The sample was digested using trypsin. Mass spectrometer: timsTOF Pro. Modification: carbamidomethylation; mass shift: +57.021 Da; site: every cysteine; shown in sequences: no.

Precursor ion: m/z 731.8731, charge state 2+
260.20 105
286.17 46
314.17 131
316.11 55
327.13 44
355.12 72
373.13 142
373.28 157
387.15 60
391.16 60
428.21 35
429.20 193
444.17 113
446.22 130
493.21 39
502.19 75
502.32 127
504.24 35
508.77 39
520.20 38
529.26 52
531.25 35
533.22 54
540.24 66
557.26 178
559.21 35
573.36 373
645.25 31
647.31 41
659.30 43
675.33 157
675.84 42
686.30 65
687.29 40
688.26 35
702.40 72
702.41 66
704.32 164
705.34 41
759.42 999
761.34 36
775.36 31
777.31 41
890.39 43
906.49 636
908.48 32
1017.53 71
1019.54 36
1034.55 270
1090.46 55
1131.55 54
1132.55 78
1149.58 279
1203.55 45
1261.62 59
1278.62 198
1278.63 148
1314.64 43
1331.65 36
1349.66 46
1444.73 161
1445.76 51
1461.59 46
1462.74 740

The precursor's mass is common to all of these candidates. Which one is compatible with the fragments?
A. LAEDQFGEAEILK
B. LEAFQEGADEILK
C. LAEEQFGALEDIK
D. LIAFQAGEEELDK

Answer: A
Matching b and y ions: 20 for A, 10 for B, 8 for C and 2 for D.

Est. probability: 99%
Labelled peaks:
ion	m/z
y2	260.20
a3	286.17
b3	314.17
internal-AED	316.11
internal-EDQ-H2O	355.12
internal-EDQ	373.13
y3	373.28
internal-GEAE	387.15
internal-DQF	391.16
b4	429.20
internal-AEDQ	444.17
y4	502.32
y9-H2O^2	508.77
internal-EDQF	520.20
a5	529.26
b5	557.26
y5	573.36
y12^2	675.33
b6-H2O	686.30
b6-NH3	687.29
y6	702.41
b6	704.32
y7	759.42
b7	761.34
b8	890.39
y8	906.49
y9-NH3	1017.53
y9	1034.55
b10	1090.46
y10-H2O	1131.55
y10-NH3	1132.55
y10	1149.58
b11	1203.55
y11-NH3	1261.62
y11	1278.62
y12-H2O	1331.65
y12	1349.66
p	1462.74